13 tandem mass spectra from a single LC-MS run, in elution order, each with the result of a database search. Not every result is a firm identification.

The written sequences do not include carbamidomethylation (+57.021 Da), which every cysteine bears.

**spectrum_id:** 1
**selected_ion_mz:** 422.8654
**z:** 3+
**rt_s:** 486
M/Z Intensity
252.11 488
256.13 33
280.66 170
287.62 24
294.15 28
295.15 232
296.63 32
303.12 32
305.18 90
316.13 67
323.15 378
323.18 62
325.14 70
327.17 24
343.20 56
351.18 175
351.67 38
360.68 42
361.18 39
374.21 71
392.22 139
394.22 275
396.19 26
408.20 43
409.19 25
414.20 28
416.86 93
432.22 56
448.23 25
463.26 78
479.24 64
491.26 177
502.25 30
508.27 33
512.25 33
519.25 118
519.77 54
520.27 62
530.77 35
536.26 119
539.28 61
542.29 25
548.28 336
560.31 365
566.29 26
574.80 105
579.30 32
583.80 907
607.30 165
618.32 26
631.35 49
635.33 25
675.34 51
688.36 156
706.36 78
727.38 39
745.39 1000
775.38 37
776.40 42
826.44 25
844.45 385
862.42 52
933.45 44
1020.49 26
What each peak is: {"y3": 361.18, "y4": 432.22, "y5": 519.25, "y6": 618.32, "y7": 675.34, "y8": 776.40, "b5++": 296.63, "b6++": 325.14, "y9-H2O++": 448.23, "b5-H2O++": 287.62, "b6-H2O++": 316.13, "precursor-H2O+++": 416.86}
Leading candidate: HDTHTGVSAADR
Estimated probability: 90%
Mods: none
Mass error: -0.4 ppm
From protein: 3,4-dihydroxy-2-butanone 4-phosphate synthase (ribBA, Q1D6W6)
Neutral mass: 1265.574 Da

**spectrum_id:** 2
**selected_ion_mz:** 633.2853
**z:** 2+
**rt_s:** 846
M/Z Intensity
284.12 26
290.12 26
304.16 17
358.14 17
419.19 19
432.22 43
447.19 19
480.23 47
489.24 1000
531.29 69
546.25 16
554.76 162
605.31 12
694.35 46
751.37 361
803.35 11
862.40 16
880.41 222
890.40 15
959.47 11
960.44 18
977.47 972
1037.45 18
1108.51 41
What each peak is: {"y5": 605.31, "y9": 1037.45, "y7-H2O": 803.35}
Leading candidate: VEDTDTPDAFR
Estimated probability: 60%
Neutral mass: 1264.556 Da
Likely interfering peptide: SAMPEGYVQER [z=2] - b3 290.12, y2 304.16, y3 432.22, y4 531.29, y5 694.35, y6 751.37, y7 880.41, y8 977.47, y9 1108.51

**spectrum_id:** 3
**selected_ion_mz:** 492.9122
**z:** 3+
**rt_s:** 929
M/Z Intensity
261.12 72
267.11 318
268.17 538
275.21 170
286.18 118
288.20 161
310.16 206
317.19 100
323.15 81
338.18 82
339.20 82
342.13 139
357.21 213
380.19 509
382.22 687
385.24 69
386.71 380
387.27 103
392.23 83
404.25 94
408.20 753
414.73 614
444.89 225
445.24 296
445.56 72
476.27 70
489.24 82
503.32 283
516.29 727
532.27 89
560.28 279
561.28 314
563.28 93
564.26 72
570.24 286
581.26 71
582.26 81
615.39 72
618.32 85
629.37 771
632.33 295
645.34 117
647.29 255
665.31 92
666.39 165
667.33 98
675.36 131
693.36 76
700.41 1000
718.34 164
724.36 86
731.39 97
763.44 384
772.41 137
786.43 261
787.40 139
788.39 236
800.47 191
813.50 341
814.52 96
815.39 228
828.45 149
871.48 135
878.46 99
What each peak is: {"y2": 275.21, "y3": 404.25, "y4": 503.32, "y5": 666.39, "y6": 763.44, "y6++": 382.22, "y7": 878.46, "y10++": 618.32, "y11+++": 444.89, "b6-H2O": 581.26}
Leading candidate: SGPDELDPYVEKK
Estimated probability: 90%
Mods: none
Mass error: +0.3 ppm
From protein: Tetratricopeptide repeat protein (BHS09_09520, A0A4Y6CXD6)
Neutral mass: 1475.715 Da
Likely interfering peptide: ATIALAQAAR [z=2] - b3 286.18, y3 317.19, b4 357.21, y5 516.29, y6 629.37, y7 700.41, y8 813.50

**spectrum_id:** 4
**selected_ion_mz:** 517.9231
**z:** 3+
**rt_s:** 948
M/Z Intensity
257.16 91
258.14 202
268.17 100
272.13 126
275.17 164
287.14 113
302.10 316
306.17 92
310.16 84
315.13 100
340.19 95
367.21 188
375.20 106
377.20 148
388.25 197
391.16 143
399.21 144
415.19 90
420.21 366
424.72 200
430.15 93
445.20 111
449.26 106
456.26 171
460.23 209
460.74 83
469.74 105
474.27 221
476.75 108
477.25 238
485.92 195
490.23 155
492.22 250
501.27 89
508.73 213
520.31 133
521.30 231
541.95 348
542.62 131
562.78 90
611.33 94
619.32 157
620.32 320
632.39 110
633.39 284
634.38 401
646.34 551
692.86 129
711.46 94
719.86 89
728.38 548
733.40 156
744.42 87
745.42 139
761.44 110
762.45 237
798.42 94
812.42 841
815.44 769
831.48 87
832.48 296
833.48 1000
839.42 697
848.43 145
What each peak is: {"y3": 375.20, "y4": 474.27, "y5": 611.33, "y5++": 306.17, "y7": 839.42, "y7++": 420.21, "y8++": 469.74, "y10++": 562.78, "y2-NH3": 287.14, "y4-H2O": 456.26, "y8-H2O++": 460.74}
Leading candidate: LANEADVPMHVAER
Estimated probability: 90%
Mods: none
Mass error: -2.4 ppm
From protein: RNA polymerase sigma-54 factor (rpoN, O54393)
Neutral mass: 1550.747 Da

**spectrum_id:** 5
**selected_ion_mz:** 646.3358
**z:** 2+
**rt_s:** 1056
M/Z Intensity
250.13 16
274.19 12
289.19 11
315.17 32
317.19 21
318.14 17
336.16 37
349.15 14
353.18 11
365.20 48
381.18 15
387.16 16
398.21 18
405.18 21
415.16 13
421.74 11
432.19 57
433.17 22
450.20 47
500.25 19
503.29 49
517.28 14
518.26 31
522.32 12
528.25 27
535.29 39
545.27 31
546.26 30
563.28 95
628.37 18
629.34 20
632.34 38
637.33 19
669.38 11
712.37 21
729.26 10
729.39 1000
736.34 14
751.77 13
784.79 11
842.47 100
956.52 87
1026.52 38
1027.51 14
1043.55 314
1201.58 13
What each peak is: {"y2": 274.19, "y4": 503.29, "y5": 632.34, "y6": 729.39, "y6++": 365.20, "y7": 842.47, "y7++": 421.74, "y8": 956.52, "y9": 1043.55, "b3": 336.16, "b4": 450.20, "b5": 563.28, "y6-NH3": 712.37, "y9-NH3": 1026.52, "b3-H2O": 318.14, "b4-H2O": 432.19, "b4-NH3": 433.17, "b5-H2O": 545.27, "b5-NH3": 546.26, "a5": 535.29, "precursor-H2O++": 637.33, "int(SNL)": 315.17, "int(FSN)": 349.15}
Leading candidate: TFSNLPETQVR
Estimated probability: 99%
Mods: none
Mass error: +0.2 ppm
Neutral mass: 1290.657 Da

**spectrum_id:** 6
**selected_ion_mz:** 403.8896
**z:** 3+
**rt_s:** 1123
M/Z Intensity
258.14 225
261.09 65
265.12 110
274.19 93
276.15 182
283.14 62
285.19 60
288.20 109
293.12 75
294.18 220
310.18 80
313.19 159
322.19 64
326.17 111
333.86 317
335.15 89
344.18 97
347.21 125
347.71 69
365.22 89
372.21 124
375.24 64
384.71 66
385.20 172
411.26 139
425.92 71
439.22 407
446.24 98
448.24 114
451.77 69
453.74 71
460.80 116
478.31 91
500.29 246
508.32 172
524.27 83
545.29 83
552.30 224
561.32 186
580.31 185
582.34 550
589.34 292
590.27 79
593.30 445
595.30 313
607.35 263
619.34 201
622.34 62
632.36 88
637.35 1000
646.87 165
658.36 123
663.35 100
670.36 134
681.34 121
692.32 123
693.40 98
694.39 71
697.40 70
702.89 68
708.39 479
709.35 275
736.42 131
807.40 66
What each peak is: {"y2": 276.15, "y3": 439.22, "y4": 552.30, "y5": 681.34, "b6": 658.36, "y2-H2O": 258.14, "y5-H2O": 663.35}
Leading candidate: IKGVMEIYEK
Estimated probability: 90%
Mods: none
Mass error: -0.4 ppm
Neutral mass: 1208.647 Da

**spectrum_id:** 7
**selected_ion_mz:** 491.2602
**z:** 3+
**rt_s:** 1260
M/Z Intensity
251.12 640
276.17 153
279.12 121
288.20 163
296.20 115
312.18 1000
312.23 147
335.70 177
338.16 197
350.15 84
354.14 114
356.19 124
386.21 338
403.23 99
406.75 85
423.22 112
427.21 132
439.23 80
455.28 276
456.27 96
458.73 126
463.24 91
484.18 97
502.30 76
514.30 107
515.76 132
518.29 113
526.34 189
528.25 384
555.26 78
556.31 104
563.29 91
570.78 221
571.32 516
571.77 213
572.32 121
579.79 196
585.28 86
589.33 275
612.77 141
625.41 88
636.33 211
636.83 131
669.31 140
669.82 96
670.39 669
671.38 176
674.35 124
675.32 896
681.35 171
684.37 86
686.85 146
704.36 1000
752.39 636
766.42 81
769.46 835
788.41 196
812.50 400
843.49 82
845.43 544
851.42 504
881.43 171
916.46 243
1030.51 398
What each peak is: {"y2": 312.18, "y3": 427.21, "y4": 528.25, "y5": 675.32, "y5++": 338.16, "y6": 788.41, "y7": 845.43, "y7++": 423.22, "y8": 916.46, "y8++": 458.73, "y9": 1030.51, "y9++": 515.76, "y10++": 579.79, "y11++": 636.33, "y12++": 686.85, "b5": 556.31, "b7": 684.37, "y10-H2O++": 570.78, "b3-H2O": 296.20, "int(TDH)": 354.14, "int(LQN)": 356.19}
Leading candidate: VTLQNAGIFTDHR
Estimated probability: 99%
Mods: none
Mass error: +0.6 ppm
Neutral mass: 1470.759 Da
Likely interfering peptide: MFDSVLDR [z=2] - b2 279.12, y3 403.23, y4 502.30, y5 589.33, y6 704.36, y7 851.42

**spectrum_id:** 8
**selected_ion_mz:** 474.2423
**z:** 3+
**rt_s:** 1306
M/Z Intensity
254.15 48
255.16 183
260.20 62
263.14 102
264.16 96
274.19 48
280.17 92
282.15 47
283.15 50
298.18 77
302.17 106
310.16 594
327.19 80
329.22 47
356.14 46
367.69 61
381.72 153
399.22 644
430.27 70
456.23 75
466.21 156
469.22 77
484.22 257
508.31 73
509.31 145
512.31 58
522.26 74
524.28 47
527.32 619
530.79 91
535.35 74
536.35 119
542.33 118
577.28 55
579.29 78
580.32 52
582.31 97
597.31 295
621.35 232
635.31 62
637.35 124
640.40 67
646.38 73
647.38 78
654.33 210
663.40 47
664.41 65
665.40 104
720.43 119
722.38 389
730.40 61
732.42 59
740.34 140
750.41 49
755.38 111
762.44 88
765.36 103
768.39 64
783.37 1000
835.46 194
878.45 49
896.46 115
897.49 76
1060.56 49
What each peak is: {"y5": 577.28, "y6": 740.34, "b3": 356.14, "b4": 469.22, "b5": 582.31, "y3-H2O": 329.22, "y9-H2O++": 524.28}
Leading candidate: M(ox)HALIVYDDLSK
Estimated probability: 90%
Mods: oxidation on M1
Mass error: -1.2 ppm
From protein: ATP synthase subunit alpha (atpA, Q07405)
Neutral mass: 1419.705 Da

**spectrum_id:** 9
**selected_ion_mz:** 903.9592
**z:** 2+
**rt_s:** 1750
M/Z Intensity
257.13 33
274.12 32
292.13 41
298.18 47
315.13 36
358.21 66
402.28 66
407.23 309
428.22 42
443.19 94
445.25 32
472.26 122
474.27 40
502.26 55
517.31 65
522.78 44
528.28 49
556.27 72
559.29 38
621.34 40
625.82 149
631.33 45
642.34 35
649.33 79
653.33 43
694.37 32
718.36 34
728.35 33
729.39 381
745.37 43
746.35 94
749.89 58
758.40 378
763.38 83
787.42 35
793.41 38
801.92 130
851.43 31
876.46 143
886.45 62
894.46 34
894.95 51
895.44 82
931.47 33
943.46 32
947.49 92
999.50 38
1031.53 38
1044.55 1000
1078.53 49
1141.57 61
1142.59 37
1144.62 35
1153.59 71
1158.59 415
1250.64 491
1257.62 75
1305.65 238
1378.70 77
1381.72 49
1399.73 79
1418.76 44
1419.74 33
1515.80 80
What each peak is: {"y3": 402.28, "y4": 517.31, "y6": 729.39, "y7": 876.46, "y8": 947.49, "y9": 1044.55, "y9++": 522.78, "y10": 1158.59, "y11": 1305.65, "y11++": 653.33, "y12": 1418.76, "y13": 1515.80, "y13++": 758.40, "y14++": 801.92, "b3": 292.13, "b5": 502.26, "b6": 649.33, "b7": 763.38, "b9": 931.47, "b10": 1078.53, "y10-NH3": 1141.57, "y13-NH3++": 749.89, "y14-NH3++": 793.41, "b3-H2O": 274.12, "b6-H2O": 631.33, "b7-H2O": 745.37, "b7-NH3": 746.35, "a5": 474.27, "a6": 621.34, "precursor-H2O++": 894.95, "precursor-NH3++": 895.44, "int(SPL)": 298.18, "int(PLF)": 358.21, "int(FSPL)": 445.25, "int(PLFN)": 472.26}
Leading candidate: GFSPLFNPAFPDDVKR
Estimated probability: 99%
Mods: none
Mass error: -3.4 ppm
From protein: Glutathione transferase GstA (gstA, A0A7Y4IQN0)
Neutral mass: 1805.904 Da

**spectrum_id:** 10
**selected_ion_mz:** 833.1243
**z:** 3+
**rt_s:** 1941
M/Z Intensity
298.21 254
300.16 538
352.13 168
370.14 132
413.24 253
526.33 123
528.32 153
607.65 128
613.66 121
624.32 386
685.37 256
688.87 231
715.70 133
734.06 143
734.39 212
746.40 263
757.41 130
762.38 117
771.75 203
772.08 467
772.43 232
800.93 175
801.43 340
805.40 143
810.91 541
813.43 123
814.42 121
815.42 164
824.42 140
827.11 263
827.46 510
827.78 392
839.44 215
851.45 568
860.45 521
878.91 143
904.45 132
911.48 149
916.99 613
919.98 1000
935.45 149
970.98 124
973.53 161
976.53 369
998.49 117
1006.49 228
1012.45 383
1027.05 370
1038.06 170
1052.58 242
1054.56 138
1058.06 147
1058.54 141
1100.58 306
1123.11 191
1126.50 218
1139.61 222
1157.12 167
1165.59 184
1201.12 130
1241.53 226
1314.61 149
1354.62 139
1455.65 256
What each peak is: {"y6": 685.37, "y15++": 800.93, "y16++": 851.45, "y17++": 919.98, "y18++": 976.53, "y19++": 1027.05, "y20++": 1100.58, "y20+++": 734.06, "y21++": 1157.12, "y21+++": 771.75, "b3": 298.21, "y17-NH3++": 911.48, "b5-H2O": 528.32, "precursor-H2O+++": 827.11, "precursor-NH3+++": 827.46, "int(VEA)": 300.16, "y20+++ 13C": 734.39, "y21+++ 13C": 772.08}
Leading candidate: AILFTIHTYVAPVASEVEAPGRR
Estimated probability: 90%
Mods: none
Mass error: +0.9 ppm
Neutral mass: 2496.351 Da

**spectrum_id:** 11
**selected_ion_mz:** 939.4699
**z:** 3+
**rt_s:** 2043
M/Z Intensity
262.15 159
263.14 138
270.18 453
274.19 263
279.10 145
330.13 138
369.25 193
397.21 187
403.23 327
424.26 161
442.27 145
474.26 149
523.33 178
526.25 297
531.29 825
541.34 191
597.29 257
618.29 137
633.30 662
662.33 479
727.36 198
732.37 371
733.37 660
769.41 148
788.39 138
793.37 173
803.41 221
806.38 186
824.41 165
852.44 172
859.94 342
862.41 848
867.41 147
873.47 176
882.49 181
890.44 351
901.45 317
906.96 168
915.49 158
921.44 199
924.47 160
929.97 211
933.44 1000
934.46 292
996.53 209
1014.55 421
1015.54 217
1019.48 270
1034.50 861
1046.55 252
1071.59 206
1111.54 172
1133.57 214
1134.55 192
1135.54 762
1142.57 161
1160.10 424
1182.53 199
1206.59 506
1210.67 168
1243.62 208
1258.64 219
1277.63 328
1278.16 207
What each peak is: {"y2": 274.19, "y3": 403.23, "y4": 474.26, "y5": 531.29, "y6": 662.33, "y7": 733.37, "y8": 862.41, "y9": 933.44, "y10": 1034.50, "y11": 1135.54, "y12": 1206.59, "y13": 1277.63, "b3": 270.18, "b4": 369.25, "b6": 541.34, "b10": 901.45, "b11": 1014.55, "b13": 1210.67, "b6-H2O": 523.33, "b11-H2O": 996.53, "a10": 873.47, "int(AEE)": 330.13, "int(PVAE)": 397.21, "int(PVAEE)": 526.25, "int(PVAEEA)": 597.29}
Leading candidate: VAVVTAGTSDIPVAEEAATTAEAMGAEVR
Estimated probability: 99%
Mods: none
Mass error: -1.1 ppm
Neutral mass: 2815.388 Da

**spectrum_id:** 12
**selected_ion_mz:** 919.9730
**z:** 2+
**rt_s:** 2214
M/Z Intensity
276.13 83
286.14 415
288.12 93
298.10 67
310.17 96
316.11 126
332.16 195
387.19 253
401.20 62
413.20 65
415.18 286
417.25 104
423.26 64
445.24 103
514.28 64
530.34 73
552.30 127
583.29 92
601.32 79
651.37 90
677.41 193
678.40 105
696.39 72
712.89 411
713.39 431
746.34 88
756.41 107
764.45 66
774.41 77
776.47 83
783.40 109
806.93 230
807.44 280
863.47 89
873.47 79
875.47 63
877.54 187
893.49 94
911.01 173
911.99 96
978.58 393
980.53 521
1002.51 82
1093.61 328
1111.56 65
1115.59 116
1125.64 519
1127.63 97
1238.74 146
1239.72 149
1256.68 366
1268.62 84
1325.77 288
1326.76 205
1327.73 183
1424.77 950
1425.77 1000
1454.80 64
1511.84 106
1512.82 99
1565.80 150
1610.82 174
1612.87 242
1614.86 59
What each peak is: {"y2": 310.17, "y3": 423.26, "y4": 552.30, "y5": 651.37, "y6": 764.45, "y7": 893.49, "y8": 980.53, "y9": 1093.61, "y10": 1256.68, "y11": 1327.73, "y12": 1424.77, "y12++": 712.89, "y14": 1610.82, "b3": 286.14, "b4": 415.18, "b7": 746.34, "a4": 387.19, "int(EGE-H2O)": 298.10, "int(EGE)": 316.11, "int(PAY)": 332.16, "int(PAYL)": 445.24, "y12++ 13C": 713.39, "y12 13C": 1425.77}
Leading candidate: VEGEPAYLSELVELYK
Estimated probability: 99%
Mods: none
Mass error: -1.9 ppm
From protein: Fused isobutyryl-CoA mutase (icmF, A0A7Y4MQV6)
Neutral mass: 1837.931 Da

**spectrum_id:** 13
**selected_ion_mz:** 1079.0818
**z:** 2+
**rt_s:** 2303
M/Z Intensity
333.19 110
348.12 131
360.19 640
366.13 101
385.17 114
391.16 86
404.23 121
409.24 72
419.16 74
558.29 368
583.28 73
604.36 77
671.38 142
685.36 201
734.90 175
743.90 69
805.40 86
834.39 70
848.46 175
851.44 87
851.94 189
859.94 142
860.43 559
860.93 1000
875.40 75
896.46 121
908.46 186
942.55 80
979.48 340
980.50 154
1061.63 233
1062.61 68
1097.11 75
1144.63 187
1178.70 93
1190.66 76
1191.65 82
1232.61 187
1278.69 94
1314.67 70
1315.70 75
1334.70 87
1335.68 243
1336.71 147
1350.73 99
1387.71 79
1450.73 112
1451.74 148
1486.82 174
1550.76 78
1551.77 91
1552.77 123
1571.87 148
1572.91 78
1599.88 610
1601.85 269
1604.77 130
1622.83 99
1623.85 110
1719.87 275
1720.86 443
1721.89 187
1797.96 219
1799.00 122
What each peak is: {"y3": 360.19, "y5": 558.29, "y6": 671.38, "y11": 1178.70, "b5": 583.28, "b8": 908.46, "b9": 979.48, "b13": 1387.71, "b14": 1486.82, "b14++": 743.90, "b15": 1599.88, "b17": 1797.96, "b13-H2O++": 685.36, "b14-H2O++": 734.90, "a15": 1571.87, "int(PPLT)": 409.24}
Leading candidate: RPEEAPLDAPPLTVLPTPLM
Estimated probability: 90%
Mods: none
Mass error: -2.8 ppm
From protein: DUF4123 domain-containing protein (MXAN_4169, Q1D4S9)
Neutral mass: 2156.149 Da

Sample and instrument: Organism: Myxococcus xanthus. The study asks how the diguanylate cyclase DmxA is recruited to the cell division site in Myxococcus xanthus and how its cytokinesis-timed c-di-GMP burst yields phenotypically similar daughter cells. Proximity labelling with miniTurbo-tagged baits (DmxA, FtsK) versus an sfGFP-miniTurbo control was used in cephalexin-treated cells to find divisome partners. The sample: material: cells; treatment: biotin 100 µM and cephalexin 35 µg/ml; time: 4 h; medium: 1% CTT liquid medium; extract: streptavidin enrichment of biotinylated proteins, on-bead tryptic digest. Peptides were generated by digestion with trypsin. The peptide ions were fragmented by HCD; the mass spectrometer was Orbitrap Exploris 480.